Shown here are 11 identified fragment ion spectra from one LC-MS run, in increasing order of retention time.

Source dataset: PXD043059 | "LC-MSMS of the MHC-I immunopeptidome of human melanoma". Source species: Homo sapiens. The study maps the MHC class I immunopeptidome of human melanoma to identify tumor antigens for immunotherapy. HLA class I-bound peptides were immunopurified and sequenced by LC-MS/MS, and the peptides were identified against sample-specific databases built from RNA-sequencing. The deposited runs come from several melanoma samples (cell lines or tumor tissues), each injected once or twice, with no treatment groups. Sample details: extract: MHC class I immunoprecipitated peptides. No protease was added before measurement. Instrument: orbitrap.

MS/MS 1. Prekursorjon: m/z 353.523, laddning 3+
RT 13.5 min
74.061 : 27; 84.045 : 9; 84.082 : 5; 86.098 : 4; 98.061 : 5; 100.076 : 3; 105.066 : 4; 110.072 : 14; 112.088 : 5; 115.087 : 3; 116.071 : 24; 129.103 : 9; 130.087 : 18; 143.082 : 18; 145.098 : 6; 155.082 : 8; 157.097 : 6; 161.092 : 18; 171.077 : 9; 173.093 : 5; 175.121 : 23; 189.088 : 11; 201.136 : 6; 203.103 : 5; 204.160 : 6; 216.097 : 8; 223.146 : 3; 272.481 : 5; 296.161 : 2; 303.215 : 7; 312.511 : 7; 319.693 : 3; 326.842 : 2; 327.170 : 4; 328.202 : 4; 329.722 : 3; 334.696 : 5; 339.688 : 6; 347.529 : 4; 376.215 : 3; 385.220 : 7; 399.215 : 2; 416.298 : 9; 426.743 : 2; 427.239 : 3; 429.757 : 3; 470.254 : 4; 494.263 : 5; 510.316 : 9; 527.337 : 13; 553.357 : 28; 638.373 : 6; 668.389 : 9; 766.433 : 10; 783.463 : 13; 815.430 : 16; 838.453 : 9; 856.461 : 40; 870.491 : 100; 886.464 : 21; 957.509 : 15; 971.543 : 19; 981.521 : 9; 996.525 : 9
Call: TTSTDHLKR
Match confidence: 0.99
Mods: none | Bonds covered: 8 of 8 | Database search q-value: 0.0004 | Source protein: Integrin alpha-1 (ITGA1, P56199) | Position in protein: 1048-1056
Peak identities:
| m/z | ion |
|---|---|
| 74.06 | a(1) |
| 84.08 | immonium K-NH3 |
| 86.10 | immonium L/I |
| 110.07 | immonium H |
| 112.09 | immonium R-NH3 |
| 175.12 | y(1) |
| 203.10 | b(2) |
| 303.22 | y(2) |
| 334.70 | y(5)++ |
| 376.22 | y(6)-H2O++ |
| 385.22 | y(6)++ |
| 416.30 | y(3) |
| 470.25 | y(8)-H2O++ |
| 553.36 | y(4) |
| 668.39 | y(5) |
| 838.45 | y(7)-H2O |
| 856.46 | y(7) |
| 957.51 | y(8) |

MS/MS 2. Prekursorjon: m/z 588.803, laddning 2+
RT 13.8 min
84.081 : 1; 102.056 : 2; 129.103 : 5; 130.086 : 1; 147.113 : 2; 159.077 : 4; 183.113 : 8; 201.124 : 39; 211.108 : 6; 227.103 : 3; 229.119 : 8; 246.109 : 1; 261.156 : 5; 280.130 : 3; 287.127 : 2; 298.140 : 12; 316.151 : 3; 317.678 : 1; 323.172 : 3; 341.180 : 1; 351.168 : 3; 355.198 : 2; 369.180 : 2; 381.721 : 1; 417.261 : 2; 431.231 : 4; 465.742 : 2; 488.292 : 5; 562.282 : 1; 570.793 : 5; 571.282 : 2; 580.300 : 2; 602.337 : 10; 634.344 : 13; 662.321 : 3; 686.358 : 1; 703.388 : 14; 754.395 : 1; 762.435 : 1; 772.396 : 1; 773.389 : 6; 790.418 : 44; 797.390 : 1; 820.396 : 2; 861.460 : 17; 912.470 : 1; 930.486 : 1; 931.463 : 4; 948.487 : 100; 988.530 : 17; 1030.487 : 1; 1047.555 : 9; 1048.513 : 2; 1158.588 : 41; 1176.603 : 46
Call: EVSASTNARNK
Match confidence: 0.99
Mods: none | Bonds covered: 10 of 10 | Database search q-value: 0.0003 | Source protein: Nipped-B-like protein (NIPBL, Q6KC79) | Position in protein: 2638-2648
Peak identities:
| m/z | ion |
|---|---|
| 84.08 | immonium K-NH3 |
| 102.06 | a(1) |
| 129.10 | y(1)-H2O |
| 130.09 | y(1)-NH3 |
| 147.11 | y(1) |
| 159.08 | internal-SA |
| 201.12 | a(2) |
| 211.11 | b(2)-H2O |
| 229.12 | b(2) |
| 246.11 | internal-SAS |
| 261.16 | y(2) |
| 298.14 | b(3)-H2O |
| 316.15 | b(3) |
| 369.18 | b(4)-H2O |
| 417.26 | y(3) |
| 431.23 | y(8)++ |
| 465.74 | y(9)-H2O++ |
| 488.29 | y(4) |
| 602.34 | y(5) |
| 686.36 | y(6)-NH3 |
| 703.39 | y(6) |
| 773.39 | y(7)-NH3 |
| 790.42 | y(7) |
| 861.46 | y(8) |
| 930.49 | y(9)-H2O |
| 931.46 | y(9)-NH3 |
| 948.49 | y(9) |
| 1030.49 | b(10) |
| 1047.56 | y(10) |
| 1176.60 | prec |

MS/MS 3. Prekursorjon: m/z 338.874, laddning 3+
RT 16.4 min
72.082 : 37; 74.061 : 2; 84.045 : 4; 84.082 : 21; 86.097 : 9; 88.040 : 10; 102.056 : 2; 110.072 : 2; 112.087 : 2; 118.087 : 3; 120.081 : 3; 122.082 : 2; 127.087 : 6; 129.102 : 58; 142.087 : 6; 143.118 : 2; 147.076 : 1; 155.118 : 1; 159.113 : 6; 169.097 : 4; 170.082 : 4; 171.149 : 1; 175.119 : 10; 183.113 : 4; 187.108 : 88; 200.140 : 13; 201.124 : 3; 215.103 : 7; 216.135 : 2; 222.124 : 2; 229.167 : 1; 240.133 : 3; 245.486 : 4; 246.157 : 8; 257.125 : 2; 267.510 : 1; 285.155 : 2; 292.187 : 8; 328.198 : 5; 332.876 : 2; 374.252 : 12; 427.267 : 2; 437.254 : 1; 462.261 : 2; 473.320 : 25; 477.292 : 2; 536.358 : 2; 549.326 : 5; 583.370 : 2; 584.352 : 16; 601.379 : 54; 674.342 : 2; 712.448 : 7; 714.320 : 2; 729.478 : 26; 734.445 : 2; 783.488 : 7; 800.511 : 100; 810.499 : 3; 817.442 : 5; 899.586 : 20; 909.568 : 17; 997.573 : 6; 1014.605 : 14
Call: DVAKQVKAR
Match confidence: 0.99
Mods: none | Bonds covered: 8 of 8 | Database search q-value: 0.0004 | Source protein: Uroporphyrinogen decarboxylase (UROD, P06132) | Position in protein: 239-247
Peak identities:
| m/z | ion |
|---|---|
| 72.08 | immonium V |
| 84.05 | immonium Q-NH3 |
| 84.08 | immonium K-NH3 |
| 88.04 | a(1) |
| 112.09 | immonium R-NH3 |
| 175.12 | y(1) |
| 187.11 | a(2) |
| 200.14 | internal-AK |
| 215.10 | b(2) |
| 246.16 | y(2) |
| 267.51 | y(7)+++ |
| 328.20 | internal-AKQ |
| 374.25 | y(3) |
| 427.27 | internal-VAKQ |
| 473.32 | y(4) |
| 584.35 | y(5)-NH3 |
| 601.38 | y(5) |
| 712.45 | y(6)-NH3 |
| 729.48 | y(6) |
| 783.49 | y(7)-NH3 |
| 800.51 | y(7) |
| 899.59 | y(8) |
| 1014.61 | prec |

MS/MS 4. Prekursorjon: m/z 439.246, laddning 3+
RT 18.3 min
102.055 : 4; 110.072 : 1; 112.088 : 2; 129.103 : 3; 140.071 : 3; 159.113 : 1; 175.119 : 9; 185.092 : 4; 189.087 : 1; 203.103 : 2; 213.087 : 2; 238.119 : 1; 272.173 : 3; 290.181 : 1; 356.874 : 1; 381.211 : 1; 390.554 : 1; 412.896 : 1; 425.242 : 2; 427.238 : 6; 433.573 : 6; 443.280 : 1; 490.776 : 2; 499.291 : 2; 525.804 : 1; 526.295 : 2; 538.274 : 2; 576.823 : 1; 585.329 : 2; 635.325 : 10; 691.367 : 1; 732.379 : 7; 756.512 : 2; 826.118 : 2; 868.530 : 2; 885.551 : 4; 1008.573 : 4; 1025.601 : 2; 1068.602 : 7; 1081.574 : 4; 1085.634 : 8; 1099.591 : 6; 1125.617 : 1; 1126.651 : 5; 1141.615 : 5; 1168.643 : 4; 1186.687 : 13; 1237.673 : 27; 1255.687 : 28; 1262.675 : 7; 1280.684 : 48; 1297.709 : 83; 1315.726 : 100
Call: ETAEERLRRR
Match confidence: 0.99
Mods: none | Bonds covered: 5 of 9 | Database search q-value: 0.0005 | Source protein: E3 ubiquitin-protein ligase RNF123 (RNF123, Q5XPI4) | Position in protein: 475-484
Peak identities:
| m/z | ion |
|---|---|
| 102.06 | a(1) |
| 112.09 | immonium R-NH3 |
| 175.12 | y(1) |
| 203.10 | a(2) |
| 213.09 | b(2)-H2O |
| 433.57 | prec-NH3+++ |
| 443.28 | y(6)++ |
| 499.29 | y(7)-NH3++ |
| 585.33 | y(9)-NH3++ |
| 756.51 | y(5) |
| 868.53 | y(6)-NH3 |
| 885.55 | y(6) |
| 1068.60 | y(8)-NH3 |
| 1085.63 | y(8) |
| 1141.62 | b(9) |
| 1186.69 | y(9) |
| 1315.73 | prec |

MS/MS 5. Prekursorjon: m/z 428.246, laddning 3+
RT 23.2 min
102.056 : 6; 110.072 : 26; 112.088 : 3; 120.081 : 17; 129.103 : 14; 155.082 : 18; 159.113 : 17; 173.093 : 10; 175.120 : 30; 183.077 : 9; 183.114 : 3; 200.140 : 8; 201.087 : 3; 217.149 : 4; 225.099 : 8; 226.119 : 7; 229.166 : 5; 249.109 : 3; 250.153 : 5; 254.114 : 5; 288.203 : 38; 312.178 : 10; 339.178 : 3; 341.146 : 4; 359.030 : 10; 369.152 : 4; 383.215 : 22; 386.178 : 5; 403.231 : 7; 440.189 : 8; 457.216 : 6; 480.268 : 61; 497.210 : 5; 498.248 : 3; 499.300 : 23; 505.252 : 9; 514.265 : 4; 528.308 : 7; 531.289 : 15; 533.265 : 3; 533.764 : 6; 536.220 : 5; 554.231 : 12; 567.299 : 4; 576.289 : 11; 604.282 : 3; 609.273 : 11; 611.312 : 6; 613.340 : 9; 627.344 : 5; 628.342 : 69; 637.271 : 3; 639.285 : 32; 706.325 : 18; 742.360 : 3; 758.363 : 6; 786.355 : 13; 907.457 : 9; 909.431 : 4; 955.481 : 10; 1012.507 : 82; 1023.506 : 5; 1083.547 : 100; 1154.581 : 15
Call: NLKDAKNPNLR
Match confidence: 0.90
Mods: none | Bonds covered: 5 of 10 | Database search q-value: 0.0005 | Source protein: Transcription elongation factor A protein 1 (TCEA1, P23193) | Position in protein: 197-207
Peak identities:
| m/z | ion |
|---|---|
| 112.09 | immonium R-NH3 |
| 175.12 | y(1) |
| 200.14 | a(2) |
| 250.15 | y(4)++ |
| 288.20 | y(2) |
| 499.30 | y(4) |
| 528.31 | y(9)++ |
| 613.34 | y(5) |
Further peaks fit a co-eluting peptide: EAAGGRDFPAHR/3 at m/z 428.55, with b(2) 201.09, y(2) 312.18, y(3) 383.22, y(4) 480.27, y(6) 742.36, y(8) 955.48, y(9) 1012.51, y(10) 1083.55, y(11) 1154.58

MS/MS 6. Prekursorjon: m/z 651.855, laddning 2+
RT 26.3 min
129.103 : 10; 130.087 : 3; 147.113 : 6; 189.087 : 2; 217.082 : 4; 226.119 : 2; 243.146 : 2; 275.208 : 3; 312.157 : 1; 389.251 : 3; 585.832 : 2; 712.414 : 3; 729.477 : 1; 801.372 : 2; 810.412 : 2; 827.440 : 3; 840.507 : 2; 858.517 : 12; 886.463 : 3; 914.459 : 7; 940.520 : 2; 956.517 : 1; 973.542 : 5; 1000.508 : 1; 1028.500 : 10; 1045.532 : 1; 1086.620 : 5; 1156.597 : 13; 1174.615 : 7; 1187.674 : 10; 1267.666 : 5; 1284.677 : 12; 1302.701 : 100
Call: DTIDERAINKK
Match confidence: 0.99
Mods: none | Bonds covered: 9 of 10 | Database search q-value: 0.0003
Peak identities:
| m/z | ion |
|---|---|
| 129.10 | y(1)-H2O |
| 130.09 | y(1)-NH3 |
| 147.11 | y(1) |
| 189.09 | a(2) |
| 217.08 | b(2) |
| 275.21 | y(2) |
| 312.16 | b(3)-H2O |
| 389.25 | y(3) |
| 585.83 | y(10)-NH3++ |
| 729.48 | y(6) |
| 801.37 | b(7) |
| 840.51 | y(7)-H2O |
| 858.52 | y(7) |
| 886.46 | a(8) |
| 914.46 | b(8) |
| 956.52 | y(8)-NH3 |
| 973.54 | y(8) |
| 1000.51 | a(9) |
| 1028.50 | b(9) |
| 1086.62 | y(9) |
| 1156.60 | b(10) |
| 1187.67 | y(10) |
| 1302.70 | prec |

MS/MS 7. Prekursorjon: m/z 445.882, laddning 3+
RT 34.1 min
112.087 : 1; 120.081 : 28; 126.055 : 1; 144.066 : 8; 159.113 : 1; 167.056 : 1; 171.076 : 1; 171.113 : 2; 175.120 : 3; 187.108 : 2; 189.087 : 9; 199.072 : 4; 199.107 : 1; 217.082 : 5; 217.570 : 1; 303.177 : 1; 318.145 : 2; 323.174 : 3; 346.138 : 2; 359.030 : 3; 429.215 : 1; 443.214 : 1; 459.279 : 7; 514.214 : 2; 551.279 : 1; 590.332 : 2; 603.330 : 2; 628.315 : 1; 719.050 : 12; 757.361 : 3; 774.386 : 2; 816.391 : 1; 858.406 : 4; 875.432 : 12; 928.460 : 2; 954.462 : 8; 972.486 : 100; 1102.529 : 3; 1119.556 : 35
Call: DTFPTEADRQR
Match confidence: 0.99
Mods: none | Bonds covered: 8 of 10 | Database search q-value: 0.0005 | Source protein: Cilia- and flagella-associated protein 77 (CFAP77, Q6ZQR2) | Position in protein: 286-296
Peak identities:
| m/z | ion |
|---|---|
| 112.09 | immonium R-NH3 |
| 120.08 | immonium F |
| 171.11 | internal-PT-CO |
| 175.12 | y(1) |
| 189.09 | a(2) |
| 199.07 | b(2)-H2O |
| 199.11 | internal-PT |
| 217.08 | b(2) |
| 303.18 | y(2) |
| 323.17 | y(5)++ |
| 346.14 | b(3)-H2O |
| 429.22 | y(7)-H2O++ |
| 459.28 | y(3) |
| 514.21 | internal-PTEAD |
| 551.28 | y(9)-H2O++ |
| 628.32 | y(5)-NH3 |
| 757.36 | y(6)-NH3 |
| 774.39 | y(6) |
| 858.41 | y(7)-NH3 |
| 875.43 | y(7) |
| 972.49 | y(8) |
| 1102.53 | y(9)-NH3 |
| 1119.56 | y(9) |

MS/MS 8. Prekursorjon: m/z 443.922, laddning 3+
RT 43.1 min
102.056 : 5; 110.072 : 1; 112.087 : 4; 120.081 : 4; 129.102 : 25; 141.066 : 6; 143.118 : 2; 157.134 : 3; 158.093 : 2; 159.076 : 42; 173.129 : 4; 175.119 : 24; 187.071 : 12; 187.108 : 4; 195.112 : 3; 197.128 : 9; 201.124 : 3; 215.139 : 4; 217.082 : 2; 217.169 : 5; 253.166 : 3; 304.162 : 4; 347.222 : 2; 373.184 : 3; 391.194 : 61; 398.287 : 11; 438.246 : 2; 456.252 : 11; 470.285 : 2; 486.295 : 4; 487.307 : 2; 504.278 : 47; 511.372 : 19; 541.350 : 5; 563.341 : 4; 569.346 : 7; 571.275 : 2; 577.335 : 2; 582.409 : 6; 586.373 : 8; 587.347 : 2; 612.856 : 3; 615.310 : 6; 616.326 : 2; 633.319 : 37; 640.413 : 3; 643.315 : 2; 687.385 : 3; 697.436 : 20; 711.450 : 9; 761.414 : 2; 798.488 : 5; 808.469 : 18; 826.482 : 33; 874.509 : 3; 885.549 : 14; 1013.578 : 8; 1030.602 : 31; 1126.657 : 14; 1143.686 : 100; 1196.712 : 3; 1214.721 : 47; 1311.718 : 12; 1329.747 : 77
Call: DAIRLKEISER
Match confidence: 0.99
Mods: none | Bonds covered: 10 of 10 | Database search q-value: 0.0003 | Source protein: Protein bicaudal D homolog 2 (BICD2, Q8TD16) | Position in protein: 228-238
Peak identities:
| m/z | ion |
|---|---|
| 102.06 | immonium E |
| 112.09 | immonium R-NH3 |
| 158.09 | y(1)-NH3 |
| 159.08 | a(2) |
| 173.13 | internal-IS-CO |
| 175.12 | y(1) |
| 187.07 | b(2) |
| 201.12 | internal-IS |
| 217.08 | internal-SE |
| 304.16 | y(2) |
| 373.18 | y(3)-H2O |
| 391.19 | y(3) |
| 398.29 | internal-RLK |
| 438.25 | prec-NH3+++ |
| 456.25 | b(4) |
| 470.29 | b(8)++ |
| 504.28 | y(4) |
| 511.37 | internal-IRLK |
| 541.35 | a(5) |
| 563.34 | y(9)-H2O++ |
| 569.35 | b(5) |
| 615.31 | y(5)-H2O |
| 633.32 | y(5) |
| 697.44 | b(6) |
| 761.41 | y(6) |
| 798.49 | a(7) |
| 808.47 | b(7)-H2O |
| 826.48 | b(7) |
| 874.51 | y(7) |
| 1013.58 | y(8)-NH3 |
| 1030.60 | y(8) |
| 1126.66 | y(9)-NH3 |
| 1143.69 | y(9) |
| 1196.71 | y(10)-H2O |
| 1214.72 | y(10) |
| 1329.75 | prec |

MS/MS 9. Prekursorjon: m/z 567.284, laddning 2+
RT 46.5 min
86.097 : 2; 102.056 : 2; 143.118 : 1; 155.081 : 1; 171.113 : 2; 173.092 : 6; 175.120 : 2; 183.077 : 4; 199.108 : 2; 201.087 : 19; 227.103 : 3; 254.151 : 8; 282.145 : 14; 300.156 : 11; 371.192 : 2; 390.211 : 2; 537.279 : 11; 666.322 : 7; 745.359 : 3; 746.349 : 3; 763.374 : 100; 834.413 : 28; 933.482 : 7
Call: EAVAPEFTNR
Match confidence: 0.99
Mods: none | Bonds covered: 7 of 9 | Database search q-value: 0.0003 | Source protein: Large ribosomal subunit protein uL18m (MRPL18, Q9H0U6) | Position in protein: 42-51
Peak identities:
| m/z | ion |
|---|---|
| 102.06 | a(1) |
| 143.12 | internal-AV-CO |
| 171.11 | internal-AV |
| 173.09 | a(2) |
| 175.12 | y(1) |
| 183.08 | b(2)-H2O |
| 199.11 | internal-PE-CO |
| 201.09 | b(2) |
| 227.10 | internal-PE |
| 282.15 | b(3)-H2O |
| 300.16 | b(3) |
| 371.19 | b(4) |
| 390.21 | y(3) |
| 537.28 | y(4) |
| 666.32 | y(5) |
| 745.36 | y(6)-H2O |
| 746.35 | y(6)-NH3 |
| 763.37 | y(6) |
| 834.41 | y(7) |
| 933.48 | y(8) |

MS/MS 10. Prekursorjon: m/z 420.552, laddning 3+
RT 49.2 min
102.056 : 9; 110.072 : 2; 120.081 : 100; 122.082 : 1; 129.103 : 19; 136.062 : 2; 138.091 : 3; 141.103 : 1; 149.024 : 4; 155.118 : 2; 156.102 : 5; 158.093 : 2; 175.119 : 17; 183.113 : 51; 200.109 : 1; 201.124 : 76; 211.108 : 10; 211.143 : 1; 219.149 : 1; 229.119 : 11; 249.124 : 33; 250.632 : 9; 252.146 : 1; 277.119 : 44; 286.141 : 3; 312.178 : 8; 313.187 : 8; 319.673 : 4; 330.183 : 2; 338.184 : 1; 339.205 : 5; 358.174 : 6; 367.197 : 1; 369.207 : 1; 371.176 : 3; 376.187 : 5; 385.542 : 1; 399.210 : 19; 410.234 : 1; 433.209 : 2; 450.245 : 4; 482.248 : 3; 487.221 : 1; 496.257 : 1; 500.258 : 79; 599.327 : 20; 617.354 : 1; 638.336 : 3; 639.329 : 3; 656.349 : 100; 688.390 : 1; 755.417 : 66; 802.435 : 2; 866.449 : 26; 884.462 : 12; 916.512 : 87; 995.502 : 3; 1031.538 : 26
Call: EVFEVGVTSHR
Match confidence: 0.99
Mods: none | Bonds covered: 9 of 10 | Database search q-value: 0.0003 | Source protein: Ras-related GTP-binding protein C (RRAGC, Q9HB90) | Position in protein: 365-375
Peak identities:
| m/z | ion |
|---|---|
| 102.06 | a(1) |
| 110.07 | immonium H |
| 120.08 | immonium F |
| 158.09 | y(1)-NH3 |
| 175.12 | y(1) |
| 200.11 | y(3)++ |
| 201.12 | a(2) |
| 211.11 | b(2)-H2O |
| 229.12 | b(2) |
| 249.12 | internal-FE-CO |
| 250.63 | y(4)++ |
| 277.12 | internal-FE |
| 286.14 | internal-EVG |
| 312.18 | y(2) |
| 319.67 | y(6)-H2O++ |
| 358.17 | b(3)-H2O |
| 369.21 | y(7)-H2O++ |
| 376.19 | b(3) |
| 399.21 | y(3) |
| 433.21 | internal-FEVG |
| 482.25 | y(4)-H2O |
| 487.22 | b(4)-H2O |
| 500.26 | y(4) |
| 599.33 | y(5) |
| 638.34 | y(6)-H2O |
| 656.35 | y(6) |
| 755.42 | y(7) |
| 866.45 | y(8)-H2O |
| 884.46 | y(8) |

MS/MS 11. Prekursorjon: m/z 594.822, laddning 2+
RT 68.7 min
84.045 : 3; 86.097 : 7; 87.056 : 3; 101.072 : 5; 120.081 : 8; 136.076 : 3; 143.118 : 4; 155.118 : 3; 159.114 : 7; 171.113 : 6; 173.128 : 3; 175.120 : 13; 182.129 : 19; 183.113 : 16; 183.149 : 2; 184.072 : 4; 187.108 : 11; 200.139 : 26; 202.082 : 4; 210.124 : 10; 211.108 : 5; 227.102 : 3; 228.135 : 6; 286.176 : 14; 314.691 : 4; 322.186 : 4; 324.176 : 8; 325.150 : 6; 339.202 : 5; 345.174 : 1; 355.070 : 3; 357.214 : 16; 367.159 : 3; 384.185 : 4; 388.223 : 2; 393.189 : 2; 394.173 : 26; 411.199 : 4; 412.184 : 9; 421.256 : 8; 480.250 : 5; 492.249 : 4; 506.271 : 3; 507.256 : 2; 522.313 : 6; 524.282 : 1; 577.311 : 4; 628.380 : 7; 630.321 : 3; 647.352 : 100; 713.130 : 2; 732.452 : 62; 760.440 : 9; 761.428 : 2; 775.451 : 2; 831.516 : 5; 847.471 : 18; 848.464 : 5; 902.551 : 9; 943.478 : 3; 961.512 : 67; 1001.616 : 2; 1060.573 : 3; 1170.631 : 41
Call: QVNSLPEVFR
Match confidence: 0.99
Mods: none | Bonds covered: 8 of 9 | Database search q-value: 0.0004 | Source protein: Protein-L-histidine N-pros-methyltransferase (METTL9, Q9H1A3) | Position in protein: 272-281
Peak identities:
| m/z | ion |
|---|---|
| 84.05 | immonium E-H2O |
| 86.10 | immonium L/I |
| 87.06 | immonium N |
| 101.07 | a(1) |
| 120.08 | immonium F |
| 175.12 | y(1) |
| 184.07 | internal-NS-H2O |
| 200.14 | a(2) |
| 202.08 | internal-NS |
| 210.12 | b(2)-H2O |
| 211.11 | b(2)-NH3 |
| 227.10 | internal-PE |
| 228.14 | b(2) |
| 322.19 | y(2) |
| 324.18 | y(5)++ |
| 325.15 | b(3)-NH3 |
| 411.20 | b(4)-H2O |
| 412.18 | b(4)-NH3 |
| 421.26 | y(3) |
| 524.28 | b(5)-H2O |
| 630.32 | y(5)-NH3 |
| 647.35 | y(5) |
| 760.44 | y(6) |
| 847.47 | y(7) |
| 961.51 | y(8) |
| 1060.57 | y(9) |
Further peaks fit a co-eluting peptide: SVVAVPLPLHR/2 at m/z 594.37, with b(2) 187.11, b(3) 286.18, b(4) 357.21, y(4) 522.31, y(6) 732.45, y(7) 831.52